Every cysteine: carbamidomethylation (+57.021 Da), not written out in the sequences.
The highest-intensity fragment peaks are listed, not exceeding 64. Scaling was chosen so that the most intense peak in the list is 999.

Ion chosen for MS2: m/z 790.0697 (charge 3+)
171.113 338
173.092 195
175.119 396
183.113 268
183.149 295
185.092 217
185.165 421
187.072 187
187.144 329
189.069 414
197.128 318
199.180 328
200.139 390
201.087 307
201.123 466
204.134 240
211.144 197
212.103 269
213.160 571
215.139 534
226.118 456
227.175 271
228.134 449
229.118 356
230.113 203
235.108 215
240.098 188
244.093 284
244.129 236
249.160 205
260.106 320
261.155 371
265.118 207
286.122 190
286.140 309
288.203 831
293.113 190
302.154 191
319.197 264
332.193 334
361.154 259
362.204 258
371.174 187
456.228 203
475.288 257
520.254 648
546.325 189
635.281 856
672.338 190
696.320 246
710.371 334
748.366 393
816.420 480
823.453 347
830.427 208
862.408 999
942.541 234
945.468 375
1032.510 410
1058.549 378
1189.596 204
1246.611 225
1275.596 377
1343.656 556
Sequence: GMLSLYTTILGDAGINIDGMANK
Confidence in the match: fairly confident, 90%
Could also be: none found
Molecular formula: C102H170N26O34S2; Calculated mass: 2367.1814 Da; Error: +2.5 ppm; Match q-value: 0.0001; Source protein: D-3-phosphoglycerate dehydrogenase (pdxB, C7GAG3); Protein positions: 328-350; Residues whose order the peaks leave open: G1-M2, S4-L10, G11-A13, G14-I15, G19-M20, N22-K23
Fragment assignments:
b2+ 189.07
int(GDA) 244.09
y2-NH3+ 244.13
int(GMA) 260.11
y2+ 261.16
int(LGD) 286.14
b3+ 302.15
y3+ 332.19
b4-H2O+ 371.17
y5+ 520.25
y6+ 635.28
y7+ 748.37
y8+ 862.41
y10+ 1032.51
y13+ 1275.60

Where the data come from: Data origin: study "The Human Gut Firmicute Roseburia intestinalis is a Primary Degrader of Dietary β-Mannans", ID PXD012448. The analysed material came from Roseburia intestinalis L1-82. Conditions of this sample: strain: L1-82; genome: PRJNA30005; medium: YCFA with 0.5% glucose; time: mid-exponential phase. Proteins were proteolysed with trypsin. Acquisition: HCD on Q Exactive.